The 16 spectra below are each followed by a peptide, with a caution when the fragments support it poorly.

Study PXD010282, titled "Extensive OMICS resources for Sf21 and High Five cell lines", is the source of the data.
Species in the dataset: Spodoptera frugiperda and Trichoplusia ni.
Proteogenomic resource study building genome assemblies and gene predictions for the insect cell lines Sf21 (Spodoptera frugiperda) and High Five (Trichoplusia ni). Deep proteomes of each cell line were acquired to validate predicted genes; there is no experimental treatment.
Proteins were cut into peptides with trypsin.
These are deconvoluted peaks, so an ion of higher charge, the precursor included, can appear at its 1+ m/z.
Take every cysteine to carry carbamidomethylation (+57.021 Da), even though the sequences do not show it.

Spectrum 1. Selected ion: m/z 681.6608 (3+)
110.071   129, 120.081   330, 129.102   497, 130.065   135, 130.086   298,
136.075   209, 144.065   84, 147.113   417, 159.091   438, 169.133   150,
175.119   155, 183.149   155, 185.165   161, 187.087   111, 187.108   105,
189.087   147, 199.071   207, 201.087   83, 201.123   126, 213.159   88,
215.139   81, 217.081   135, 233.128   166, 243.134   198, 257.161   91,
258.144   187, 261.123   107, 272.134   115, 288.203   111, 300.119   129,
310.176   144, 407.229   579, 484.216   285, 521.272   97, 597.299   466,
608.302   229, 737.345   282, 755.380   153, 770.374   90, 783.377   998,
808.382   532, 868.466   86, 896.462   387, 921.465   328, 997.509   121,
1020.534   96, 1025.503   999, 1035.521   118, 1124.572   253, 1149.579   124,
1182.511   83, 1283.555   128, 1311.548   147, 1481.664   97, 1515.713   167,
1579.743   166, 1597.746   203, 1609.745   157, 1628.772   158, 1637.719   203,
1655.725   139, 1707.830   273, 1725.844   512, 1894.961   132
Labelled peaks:
mz,ion
1725.84,y16
129.10,y1-H2O
147.11,y1
120.08,imm(F)
130.09,y1-NH3
1707.83,y16-H2O
199.07,b2-H2O
1637.72,b16-H2O
258.14,y2-NH3
1515.71,y14
1628.77,y15
1311.55,b12
189.09,a2
310.18,y6^2
1655.73,b16
217.08,b2
300.12,b3-H2O
1283.56,a12
1481.66,b14
257.16,y2-H2O
Proposed peptide: DTTPLGQIFGNEIGSSLQK + a calcium ion in place of two protons (+37.947 Da) (site open) 90%
Precursor neutral mass: 2041.961 Da

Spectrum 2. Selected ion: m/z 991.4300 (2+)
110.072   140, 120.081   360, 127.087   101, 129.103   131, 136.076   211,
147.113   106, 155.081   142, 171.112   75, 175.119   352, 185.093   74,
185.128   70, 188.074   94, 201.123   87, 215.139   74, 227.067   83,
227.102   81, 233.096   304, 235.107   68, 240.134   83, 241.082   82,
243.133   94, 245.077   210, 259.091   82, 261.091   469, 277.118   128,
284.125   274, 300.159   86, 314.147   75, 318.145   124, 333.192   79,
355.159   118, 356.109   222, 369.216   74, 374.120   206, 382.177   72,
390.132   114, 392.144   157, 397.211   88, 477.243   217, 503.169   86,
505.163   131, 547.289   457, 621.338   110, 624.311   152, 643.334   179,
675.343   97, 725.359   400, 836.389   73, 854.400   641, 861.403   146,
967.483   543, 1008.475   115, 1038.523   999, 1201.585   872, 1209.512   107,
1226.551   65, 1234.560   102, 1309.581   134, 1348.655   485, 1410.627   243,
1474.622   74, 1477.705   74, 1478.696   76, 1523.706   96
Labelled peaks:
mz,ion
1038.52,y10
1201.59,y11
854.40,y8
967.48,y9
1348.66,y12
261.09,b2
725.36,y7
120.08,imm(F)
175.12,y1
233.10,a2
356.11,int(EEN(+0.98)-H2O)
477.24,y5
136.08,imm(Y)
245.08,int(EN(+0.98))
374.12,int(EEN(+0.98))
392.14,int(N(+0.98)EF)
624.31,y6
505.16,b4
277.12,int(EF)
390.13,b3
243.13,int(IE)
227.07,int(EN(+0.98)-H2O)
259.09,int(EE)
241.08,int(EE-H2O)
333.19,y3
1478.70,y13 13C
215.14,int(IE-CO)
1477.71,y13
836.39,y8-H2O
382.18,int(FYA)
185.13,int(AI)
235.11,int(YA)
Proposed peptide: MEEN(+0.98)EFYAIETFGSTGR 99%
Monoisotopic mass: 1980.8411 Da | Share of listed intensity explained: 67% | Precursor neutral mass: 1980.845 Da | Stretches of unproven order: M1-E2, G13-S14, T15-G16

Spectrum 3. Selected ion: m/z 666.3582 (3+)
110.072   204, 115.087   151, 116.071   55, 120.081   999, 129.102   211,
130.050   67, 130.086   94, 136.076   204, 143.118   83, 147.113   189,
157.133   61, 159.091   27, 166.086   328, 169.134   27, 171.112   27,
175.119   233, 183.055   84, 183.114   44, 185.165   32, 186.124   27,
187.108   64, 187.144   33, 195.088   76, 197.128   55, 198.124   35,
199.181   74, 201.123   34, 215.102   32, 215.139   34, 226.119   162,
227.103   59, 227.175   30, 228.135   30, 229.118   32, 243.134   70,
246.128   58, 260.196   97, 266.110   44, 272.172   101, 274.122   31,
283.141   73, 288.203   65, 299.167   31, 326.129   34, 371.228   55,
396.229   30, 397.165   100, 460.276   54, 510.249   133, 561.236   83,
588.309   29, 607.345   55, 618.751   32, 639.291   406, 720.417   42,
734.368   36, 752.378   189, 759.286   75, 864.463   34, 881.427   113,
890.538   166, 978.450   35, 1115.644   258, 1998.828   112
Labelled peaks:
mz,ion
120.08,imm(F)
639.29,b6
1115.64,y10
129.10,y1-H2O
110.07,imm(H)
147.11,y1
752.38,b7
890.54,y8
226.12,int(PQ)
510.25,b5
881.43,b8
397.17,b4
260.20,y2
130.09,y1-NH3
143.12,int(GL-CO)
195.09,b2
199.18,int(LL-CO)
283.14,int(PQG)
243.13,int(LE)
227.10,int(EP)
371.23,y3-H2O
607.35,y5
460.28,y4
734.37,b7-H2O
198.12,int(PQ-CO)
215.14,int(LE-CO)
326.13,b3
227.18,int(LL)
171.11,int(GL)
Proposed peptide: HGMALELEPQGLLFAEIK at M+1 99%
Monoisotopic mass: 1995.0499 Da | Share of listed intensity explained: 63% | Precursor neutral mass: 1996.053 Da (M+1 peak) | Stretches of unproven order: H1-G2, P9-Q10, G11-L13, A15-E16

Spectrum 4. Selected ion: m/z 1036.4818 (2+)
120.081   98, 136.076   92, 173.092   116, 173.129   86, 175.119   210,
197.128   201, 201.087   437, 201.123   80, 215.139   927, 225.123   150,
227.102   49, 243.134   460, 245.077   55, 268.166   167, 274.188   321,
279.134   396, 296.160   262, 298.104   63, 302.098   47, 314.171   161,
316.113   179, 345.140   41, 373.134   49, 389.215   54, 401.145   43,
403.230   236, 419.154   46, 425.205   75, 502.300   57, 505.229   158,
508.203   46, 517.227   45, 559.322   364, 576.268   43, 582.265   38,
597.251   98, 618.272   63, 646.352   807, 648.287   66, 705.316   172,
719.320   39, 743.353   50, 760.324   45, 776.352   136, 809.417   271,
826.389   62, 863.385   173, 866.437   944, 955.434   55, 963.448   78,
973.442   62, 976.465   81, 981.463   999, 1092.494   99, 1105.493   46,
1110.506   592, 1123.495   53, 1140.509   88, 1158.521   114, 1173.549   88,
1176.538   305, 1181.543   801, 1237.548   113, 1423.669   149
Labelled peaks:
mz,ion
863.39,y9
705.32,y7
776.35,y8
1237.55,y13
120.08,imm(F)
1173.55,y13-CH4SO
173.13,a2
976.47,y10
201.12,b2
648.29,y6
389.22,y3
1123.50,y11
1105.49,y11-H2O
Proposed peptide: SLFGTSNQGGM(+15.99)LSAGGSDNQK 90%
Monoisotopic mass: 2070.9276 Da | Share of listed intensity explained: 10% | Precursor neutral mass: 2070.949 Da | Stretches of unproven order: S1-L2, F3-Q8, G16-D18, N19-K21

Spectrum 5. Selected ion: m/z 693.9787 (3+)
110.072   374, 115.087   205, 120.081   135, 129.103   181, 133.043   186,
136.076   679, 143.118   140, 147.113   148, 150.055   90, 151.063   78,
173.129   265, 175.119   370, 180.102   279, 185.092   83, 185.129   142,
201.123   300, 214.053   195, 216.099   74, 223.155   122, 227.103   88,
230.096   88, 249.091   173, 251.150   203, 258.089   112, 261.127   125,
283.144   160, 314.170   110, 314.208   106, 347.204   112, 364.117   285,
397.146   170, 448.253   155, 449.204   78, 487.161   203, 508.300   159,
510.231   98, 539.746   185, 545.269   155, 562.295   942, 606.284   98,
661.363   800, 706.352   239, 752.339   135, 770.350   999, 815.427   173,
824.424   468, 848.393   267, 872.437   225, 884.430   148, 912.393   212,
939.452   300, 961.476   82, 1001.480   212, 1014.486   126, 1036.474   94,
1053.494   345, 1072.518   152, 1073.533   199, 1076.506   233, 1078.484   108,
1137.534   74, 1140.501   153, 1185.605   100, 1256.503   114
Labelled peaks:
mz,ion
770.35,b7
562.30,y5
661.36,y6
136.08,imm(Y)
824.42,y7
110.07,imm(H)
175.12,y1
1053.49,y9
939.45,y8
706.35,b7-CH4SO
251.15,int(IH)
487.16,int(DPCN)
133.04,imm(C(cam))
397.15,int(HSGD)
448.25,y4
545.27,y5-NH3
752.34,b7-H2O
261.13,b2
223.16,int(IH-CO)
1256.50,b11
347.20,y3
258.09,int(PC)
1036.47,y9-NH3
230.10,int(PC-CO)
216.10,int(NT)
Proposed peptide: LM(+15.99)IHSGDPCNDYVNTATR 99%
Monoisotopic mass: 2078.9150 Da | Share of listed intensity explained: 55% | Precursor neutral mass: 2078.914 Da | Stretches of unproven order: L1-M2, I3-D7, P8-C9, A16-T17

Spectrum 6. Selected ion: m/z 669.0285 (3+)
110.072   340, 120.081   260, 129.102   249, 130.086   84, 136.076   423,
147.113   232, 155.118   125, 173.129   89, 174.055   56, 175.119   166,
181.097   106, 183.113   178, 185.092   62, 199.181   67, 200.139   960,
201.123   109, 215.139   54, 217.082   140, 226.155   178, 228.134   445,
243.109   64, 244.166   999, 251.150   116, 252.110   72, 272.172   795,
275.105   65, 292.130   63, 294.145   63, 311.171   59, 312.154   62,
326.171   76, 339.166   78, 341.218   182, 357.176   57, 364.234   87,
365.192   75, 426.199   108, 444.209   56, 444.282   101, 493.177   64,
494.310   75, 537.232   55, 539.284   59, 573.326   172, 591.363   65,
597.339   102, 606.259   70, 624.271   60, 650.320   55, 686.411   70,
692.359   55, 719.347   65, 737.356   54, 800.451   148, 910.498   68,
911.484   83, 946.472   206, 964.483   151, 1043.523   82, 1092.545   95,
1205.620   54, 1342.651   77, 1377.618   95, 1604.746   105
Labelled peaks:
mz,ion
244.17,y2
200.14,a2
228.13,b2
110.07,imm(H)
129.10,y1-H2O
147.11,y1
946.47,b9-H2O
341.22,b3
226.16,y2-H2O
183.11,int(SI-H2O)
573.33,y5
964.48,b9
800.45,y7
217.08,int(ES)
251.15,int(IH)
201.12,int(SI)
444.28,y4
173.13,int(SI-CO)
364.23,int(IIH)
130.09,y1-NH3
911.48,y8-NH3
339.17,int(NIE-H2O)
365.19,int(IHN)
252.11,int(HN)
686.41,y6
910.50,y8-H2O
591.36,b5
243.11,int(QN)
539.28,b10^2
357.18,int(NIE)
444.21,int(NIES)
1205.62,b11
Proposed peptide: NLIIHNN(+0.98)GSIQNIESIPK 80%; else NLIIHN(+0.98)NGSIQNIESIPK 15%
Precursor neutral mass: 2004.064 Da

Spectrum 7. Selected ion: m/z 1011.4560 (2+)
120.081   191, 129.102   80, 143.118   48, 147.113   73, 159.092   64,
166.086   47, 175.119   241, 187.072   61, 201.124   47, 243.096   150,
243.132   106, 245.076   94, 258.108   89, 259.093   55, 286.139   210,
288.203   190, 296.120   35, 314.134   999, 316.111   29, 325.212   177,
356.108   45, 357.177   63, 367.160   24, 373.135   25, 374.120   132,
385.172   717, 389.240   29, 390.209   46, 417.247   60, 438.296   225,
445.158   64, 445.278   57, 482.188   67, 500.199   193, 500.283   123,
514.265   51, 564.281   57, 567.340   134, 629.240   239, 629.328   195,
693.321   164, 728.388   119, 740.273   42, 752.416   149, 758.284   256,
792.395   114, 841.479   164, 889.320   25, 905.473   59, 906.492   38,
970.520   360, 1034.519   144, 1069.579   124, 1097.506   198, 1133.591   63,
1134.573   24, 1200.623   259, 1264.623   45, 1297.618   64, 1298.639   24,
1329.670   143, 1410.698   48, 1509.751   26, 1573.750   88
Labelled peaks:
mz,ion
314.13,b3
385.17,b4
970.52,y8-CH4SO
1200.62,y10-CH4SO
758.28,b7
175.12,y1
629.24,b6
286.14,a3
629.33,y5-CH4SO
500.20,b5
288.20,y2
693.32,y5
841.48,y7-CH4SO
243.10,b2
1034.52,y8
1329.67,y11-CH4SO
374.12,int(DEE)
500.28,y4-CH4SO
728.39,y6-CH4SO
792.40,y6
243.13,int(EL)
245.08,int(DE)
258.11,int(DAA)
1573.75,y13-CH4SO
482.19,b5-H2O
445.16,int(ADEE)
1133.59,y9
357.18,a4
187.07,int(DA)
417.25,y3
905.47,y7
564.28,y4
259.09,int(EE)
356.11,int(DEE-H2O)
1264.62,y10
740.27,b7-H2O
296.12,b3-H2O
373.14,int(DAAD)
889.32,b8
367.16,b4-H2O
Proposed peptide: (+27.99)-VDAADEEMVELVEM(+15.99)EIR 90%
Monoisotopic mass: 2020.8969 Da | Share of listed intensity explained: 76% | Precursor neutral mass: 2020.897 Da | Stretches of unproven order: V1-D2

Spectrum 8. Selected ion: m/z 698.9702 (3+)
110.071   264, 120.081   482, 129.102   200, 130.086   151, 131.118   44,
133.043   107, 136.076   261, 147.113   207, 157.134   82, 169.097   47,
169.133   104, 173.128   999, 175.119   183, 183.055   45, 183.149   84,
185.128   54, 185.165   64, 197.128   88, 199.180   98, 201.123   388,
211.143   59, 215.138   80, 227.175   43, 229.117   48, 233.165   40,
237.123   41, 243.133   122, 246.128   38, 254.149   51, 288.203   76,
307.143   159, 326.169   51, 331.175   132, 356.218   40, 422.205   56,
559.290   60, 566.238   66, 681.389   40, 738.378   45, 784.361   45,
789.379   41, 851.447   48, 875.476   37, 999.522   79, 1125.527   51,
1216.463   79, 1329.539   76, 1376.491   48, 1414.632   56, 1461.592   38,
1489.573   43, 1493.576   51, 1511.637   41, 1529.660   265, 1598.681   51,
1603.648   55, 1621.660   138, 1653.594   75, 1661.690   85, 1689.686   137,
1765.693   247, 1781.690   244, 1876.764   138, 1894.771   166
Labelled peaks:
mz,ion
173.13,a2
120.08,imm(F)
201.12,b2
1529.66,b13
1781.69,y14
147.11,y1
129.10,y1-H2O
1894.77,y15
307.14,y2
130.09,y1-NH3
1621.66,y13
1876.76,y15-H2O
1689.69,b14
133.04,imm(C(cam))
199.18,int(LL-CO)
1661.69,a14
566.24,y4
1414.63,b12
1603.65,y13-H2O
227.18,int(LL)
1511.64,b13-H2O
Proposed peptide: SLLCSVLVNEFNDCVCK, carrying a calcium ion in place of two protons (+37.947 Da) at an undetermined site 90%
Precursor neutral mass: 2093.889 Da

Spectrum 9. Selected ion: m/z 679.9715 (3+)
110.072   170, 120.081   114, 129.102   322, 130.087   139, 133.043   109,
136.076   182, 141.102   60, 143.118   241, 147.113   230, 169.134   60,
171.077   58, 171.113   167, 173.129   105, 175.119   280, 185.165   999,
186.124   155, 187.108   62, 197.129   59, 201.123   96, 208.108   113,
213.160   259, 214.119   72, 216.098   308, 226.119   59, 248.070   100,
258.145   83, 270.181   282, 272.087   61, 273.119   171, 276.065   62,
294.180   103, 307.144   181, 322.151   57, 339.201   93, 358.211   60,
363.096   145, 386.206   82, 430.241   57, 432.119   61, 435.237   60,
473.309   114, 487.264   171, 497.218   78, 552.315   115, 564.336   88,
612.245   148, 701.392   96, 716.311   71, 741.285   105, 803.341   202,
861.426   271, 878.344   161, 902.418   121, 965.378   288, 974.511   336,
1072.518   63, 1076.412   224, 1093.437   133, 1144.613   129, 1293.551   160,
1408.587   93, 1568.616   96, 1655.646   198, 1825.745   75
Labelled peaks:
mz,ion
185.17,a2
129.10,y1-H2O
216.10,int(QS)
965.38,y7
270.18,b3
213.16,b2
143.12,int(IG-CO)
147.11,y1
1076.41,y8-NH3
1655.65,y13
307.14,y2
110.07,imm(H)
171.11,int(IG)
878.34,y6
1293.55,y10
612.25,y4
363.10,int(SCD)
130.09,y1-NH3
1093.44,y8
133.04,imm(C(cam))
173.13,int(LS-CO)
741.29,y5
248.07,int(SC)
1568.62,y12
201.12,int(LS)
1408.59,y11
258.15,int(GLS)
497.22,y3
1825.75,y15
276.07,int(CD)
Proposed peptide: VIGLSCDSIQSHEDW(+3.99)CK 90%
Monoisotopic mass: 2036.8932 Da | Share of listed intensity explained: 60% | Precursor neutral mass: 2036.893 Da | Stretches of unproven order: V1-I2, S8-I9

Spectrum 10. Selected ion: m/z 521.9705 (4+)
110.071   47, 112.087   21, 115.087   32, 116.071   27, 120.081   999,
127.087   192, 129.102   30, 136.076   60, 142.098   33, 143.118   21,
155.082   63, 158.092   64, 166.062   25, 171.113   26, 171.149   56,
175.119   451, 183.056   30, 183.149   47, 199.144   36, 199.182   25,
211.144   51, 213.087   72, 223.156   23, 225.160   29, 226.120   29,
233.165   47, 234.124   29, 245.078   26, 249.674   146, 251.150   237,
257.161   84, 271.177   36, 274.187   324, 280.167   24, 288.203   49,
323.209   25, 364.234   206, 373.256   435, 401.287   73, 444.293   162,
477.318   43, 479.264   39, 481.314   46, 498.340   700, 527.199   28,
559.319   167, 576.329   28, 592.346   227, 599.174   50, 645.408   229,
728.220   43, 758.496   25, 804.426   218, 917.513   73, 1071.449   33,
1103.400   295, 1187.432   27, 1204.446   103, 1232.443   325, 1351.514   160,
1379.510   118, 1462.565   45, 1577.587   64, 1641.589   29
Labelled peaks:
mz,ion
120.08,imm(F)
175.12,y1
373.26,y3
1232.44,b10
274.19,y2
1103.40,b9
127.09,a2
559.32,y5
444.29,y4
1351.51,a11
1379.51,b11
1204.45,a10
257.16,y2-NH3
158.09,y1-NH3
155.08,b2
136.08,imm(Y)
171.15,int(VV-CO)
599.17,b5
728.22,b6
199.14,int(VV)
226.12,int(PQ)
171.11,int(AV)
245.08,int(DE)
280.17,y5^2
112.09,imm(R-NH3)
143.12,int(AV-CO)
Proposed peptide: GPQYDEFIDEFM(+15.99)DAVVR, carrying a calcium ion in place of two protons (+37.947 Da) at an undetermined site 90%
Precursor neutral mass: 2083.853 Da

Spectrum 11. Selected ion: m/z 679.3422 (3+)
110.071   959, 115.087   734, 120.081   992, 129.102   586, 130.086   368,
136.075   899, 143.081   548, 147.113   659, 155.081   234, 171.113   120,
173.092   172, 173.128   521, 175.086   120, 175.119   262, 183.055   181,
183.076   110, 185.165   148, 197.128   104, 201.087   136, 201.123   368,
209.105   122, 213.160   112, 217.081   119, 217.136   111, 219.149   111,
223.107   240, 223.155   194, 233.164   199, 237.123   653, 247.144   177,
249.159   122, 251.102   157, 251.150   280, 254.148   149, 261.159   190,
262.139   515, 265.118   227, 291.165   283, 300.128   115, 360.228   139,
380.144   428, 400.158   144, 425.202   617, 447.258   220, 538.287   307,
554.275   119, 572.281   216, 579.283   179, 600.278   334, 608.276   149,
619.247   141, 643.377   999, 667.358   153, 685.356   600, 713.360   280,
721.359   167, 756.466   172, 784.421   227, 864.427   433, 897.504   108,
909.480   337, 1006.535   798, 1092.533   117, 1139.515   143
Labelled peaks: none
Proposed peptide: unidentified
Precursor neutral mass: 2035.005 Da

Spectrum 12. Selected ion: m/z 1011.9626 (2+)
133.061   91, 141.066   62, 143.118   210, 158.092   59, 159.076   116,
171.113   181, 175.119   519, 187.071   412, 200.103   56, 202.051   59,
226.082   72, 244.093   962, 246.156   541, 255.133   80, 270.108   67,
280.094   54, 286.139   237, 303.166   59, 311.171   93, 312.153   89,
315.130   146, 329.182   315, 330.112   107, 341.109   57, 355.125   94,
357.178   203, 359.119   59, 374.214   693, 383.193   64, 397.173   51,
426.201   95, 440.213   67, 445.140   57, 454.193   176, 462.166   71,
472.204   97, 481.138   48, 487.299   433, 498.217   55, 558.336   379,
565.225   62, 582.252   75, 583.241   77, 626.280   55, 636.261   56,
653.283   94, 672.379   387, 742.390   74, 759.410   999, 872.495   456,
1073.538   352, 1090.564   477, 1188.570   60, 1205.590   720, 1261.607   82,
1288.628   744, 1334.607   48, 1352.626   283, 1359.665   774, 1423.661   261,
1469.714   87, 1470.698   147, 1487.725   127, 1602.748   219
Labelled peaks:
mz,ion
759.41,y7
244.09,b3
1359.67,y12-CH4SO
1288.63,y11-CH4SO
1205.59,y10
374.21,y3
246.16,y2
175.12,y1
1090.56,y9
872.50,y8
487.30,y4
187.07,b2
672.38,y6
558.34,y5
1073.54,y9-NH3
329.18,a4
1352.63,y11
1423.66,y12
286.14,int(GLD)
1602.75,y14-CH4SO
143.12,int(GL-CO)
357.18,b4
171.11,int(GL)
454.19,b5-H2O
315.13,int(DQA)
1487.73,y13-CH4SO
159.08,a2
472.20,b5
653.28,b7-H2O
583.24,b6-NH3
582.25,b6-H2O
742.39,y7-NH3
226.08,b3-H2O
462.17,int(DQAM(+15.99))
1188.57,y10-NH3
158.09,y1-NH3
200.10,int(QA)
481.14,int(M(+15.99)DW(+31.99))
1334.61,y11-H2O
Proposed peptide: GEGLDQAM(+15.99)DW(+31.99)LSNALQAR 90%
Monoisotopic mass: 2021.9113 Da | Share of listed intensity explained: 87% | Precursor neutral mass: 2021.911 Da | Stretches of unproven order: G1-E2

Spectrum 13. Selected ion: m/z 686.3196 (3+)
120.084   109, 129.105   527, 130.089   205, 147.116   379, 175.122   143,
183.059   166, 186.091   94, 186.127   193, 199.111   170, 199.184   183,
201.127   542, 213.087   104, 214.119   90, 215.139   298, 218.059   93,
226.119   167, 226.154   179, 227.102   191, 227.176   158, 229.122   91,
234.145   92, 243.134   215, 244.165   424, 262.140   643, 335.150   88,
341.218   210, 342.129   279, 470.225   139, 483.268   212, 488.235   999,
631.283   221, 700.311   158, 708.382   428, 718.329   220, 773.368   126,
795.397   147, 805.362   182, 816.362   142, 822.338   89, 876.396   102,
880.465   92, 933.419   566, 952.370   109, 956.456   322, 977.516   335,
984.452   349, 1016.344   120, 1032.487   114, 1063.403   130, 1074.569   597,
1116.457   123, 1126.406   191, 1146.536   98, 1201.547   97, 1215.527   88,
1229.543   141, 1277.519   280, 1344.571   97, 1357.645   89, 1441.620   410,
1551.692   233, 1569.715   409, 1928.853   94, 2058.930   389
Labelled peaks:
mz,ion
488.24,y4
262.14,y2
1569.72,b13
342.13,int(PED)
1551.69,b13-H2O
227.10,b4-NH3^2
226.15,b2
700.31,y6
470.23,b4
1928.85,y16
1357.65,b11
Proposed peptide: KPEDW(+3.99)DDRPTIPDPEDK 35%; else other 65%
Precursor neutral mass: 2055.937 Da

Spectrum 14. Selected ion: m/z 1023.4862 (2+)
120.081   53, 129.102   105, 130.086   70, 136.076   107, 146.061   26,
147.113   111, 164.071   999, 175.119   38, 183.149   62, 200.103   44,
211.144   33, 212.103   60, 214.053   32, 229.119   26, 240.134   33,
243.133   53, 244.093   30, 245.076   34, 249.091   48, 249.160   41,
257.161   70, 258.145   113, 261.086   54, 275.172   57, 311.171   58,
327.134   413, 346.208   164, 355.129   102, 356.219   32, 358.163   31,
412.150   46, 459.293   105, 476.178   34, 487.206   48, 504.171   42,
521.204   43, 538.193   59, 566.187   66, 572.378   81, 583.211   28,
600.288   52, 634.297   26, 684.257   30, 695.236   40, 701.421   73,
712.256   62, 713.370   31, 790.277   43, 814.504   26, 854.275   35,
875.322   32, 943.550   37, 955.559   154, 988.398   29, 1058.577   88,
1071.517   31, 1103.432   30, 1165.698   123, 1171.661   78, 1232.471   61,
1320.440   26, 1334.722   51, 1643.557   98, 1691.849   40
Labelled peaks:
mz,ion
164.07,a1
327.13,a2
346.21,y3
258.15,y2-NH3
147.11,y1
136.08,imm(Y)
459.29,y4
129.10,y1-H2O
355.13,b2
1058.58,y9
572.38,y5
1171.66,y10
701.42,y6
257.16,y2-H2O
130.09,y1-NH3
566.19,b5-NH3
712.26,b6
1232.47,b10
275.17,y2
243.13,int(EI)
1334.72,y11
487.21,int(DEIE)
412.15,b3
200.10,int(AQ)
695.24,b6-NH3
1691.85,y15
943.55,y8
245.08,int(DE)
875.32,b7
356.22,int(IEL)
358.16,int(IDE)
1103.43,b9
244.09,int(NE)
988.40,b8
583.21,b5
229.12,int(ID)
814.50,y7
Proposed peptide: (+27.99)-YYGGNEYIDEIELLAQK 70%; else other 30%
Precursor neutral mass: 2044.958 Da

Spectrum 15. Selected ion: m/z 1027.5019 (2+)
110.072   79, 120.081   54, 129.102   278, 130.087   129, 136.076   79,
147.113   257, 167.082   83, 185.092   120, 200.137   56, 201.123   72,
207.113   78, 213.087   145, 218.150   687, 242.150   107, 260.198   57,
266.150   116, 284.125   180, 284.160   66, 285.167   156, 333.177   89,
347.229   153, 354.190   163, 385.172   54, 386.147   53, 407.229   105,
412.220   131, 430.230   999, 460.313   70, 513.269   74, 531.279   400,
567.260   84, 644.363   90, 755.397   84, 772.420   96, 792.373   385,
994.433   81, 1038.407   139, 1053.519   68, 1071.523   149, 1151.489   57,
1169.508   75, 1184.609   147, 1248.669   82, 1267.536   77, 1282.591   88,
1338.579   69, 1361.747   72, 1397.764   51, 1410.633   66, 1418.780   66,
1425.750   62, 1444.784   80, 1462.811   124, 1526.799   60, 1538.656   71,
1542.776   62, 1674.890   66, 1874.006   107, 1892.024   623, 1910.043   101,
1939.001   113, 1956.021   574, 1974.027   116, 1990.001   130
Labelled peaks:
mz,ion
430.23,y4
218.15,y2
531.28,y5
129.10,y1-H2O
147.11,y1
284.13,int(PDA)
354.19,b3-H3PO4
285.17,b2
1071.52,b9-H3PO4
1184.61,b10-H3PO4
213.09,int(PD)
1038.41,b8-H2O
412.22,y4-H2O
130.09,y1-NH3
185.09,int(PD-CO)
242.15,int(QL)
772.42,y7
644.36,y6
333.18,y3
1282.59,b10
755.40,y7-NH3
1169.51,b9
513.27,y5-H2O
201.12,y2-NH3
1410.63,b11
1425.75,b12-H3PO4
1526.80,b13-H3PO4
1151.49,b9-H2O
385.17,int(TPDA)
Proposed peptide: RQS(+79.97)M(+15.99)EQLSLIQITPDAK 90%
Monoisotopic mass: 2052.9915 Da | Share of listed intensity explained: 55% | Precursor neutral mass: 2052.989 Da | Stretches of unproven order: R1-Q2, S3-L9

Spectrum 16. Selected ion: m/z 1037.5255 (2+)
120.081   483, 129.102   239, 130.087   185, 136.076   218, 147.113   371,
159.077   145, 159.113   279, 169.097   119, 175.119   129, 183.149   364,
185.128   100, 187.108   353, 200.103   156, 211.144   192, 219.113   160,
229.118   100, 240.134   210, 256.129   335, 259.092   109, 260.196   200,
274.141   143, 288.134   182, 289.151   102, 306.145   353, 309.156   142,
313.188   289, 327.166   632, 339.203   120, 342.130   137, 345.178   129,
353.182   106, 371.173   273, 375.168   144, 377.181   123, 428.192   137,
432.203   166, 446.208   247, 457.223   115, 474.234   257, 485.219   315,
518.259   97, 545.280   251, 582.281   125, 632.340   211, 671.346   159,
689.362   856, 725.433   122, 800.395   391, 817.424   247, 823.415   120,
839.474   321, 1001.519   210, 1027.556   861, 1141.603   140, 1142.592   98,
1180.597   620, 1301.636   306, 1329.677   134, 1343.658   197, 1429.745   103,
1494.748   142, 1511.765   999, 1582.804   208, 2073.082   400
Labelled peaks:
mz,ion
1511.77,y13
1027.56,y9
689.36,y6
327.17,b4-H2O
120.08,imm(F)
800.40,y7-NH3
147.11,y1
183.15,int(PI-CO)
187.11,b2
306.15,int(SAF)
256.13,b3-H2O
485.22,int(PICN)
1301.64,y11
159.11,a2
371.17,int(PIC)
474.23,b5-H2O
817.42,y7
129.10,y1-H2O
632.34,y5
1582.80,y14
260.20,y2
211.14,int(PI)
130.09,y1-NH3
288.13,int(SAF-H2O)
219.11,int(AF)
159.08,int(SA)
274.14,b3
1494.75,y13-NH3
1141.60,y10
345.18,b4
377.18,int(SAFA)
339.20,int(PIQ)
169.10,b2-H2O
518.26,y4-NH3
Proposed peptide: SVSAFAPICNPIQGPW(+31.99)GIK 85%; else other 15%
Monoisotopic mass: 2073.0353 Da | Share of listed intensity explained: 66% | Precursor neutral mass: 2073.036 Da | Stretches of unproven order: S1-V2, P7-I8, P11-I12, P15-G17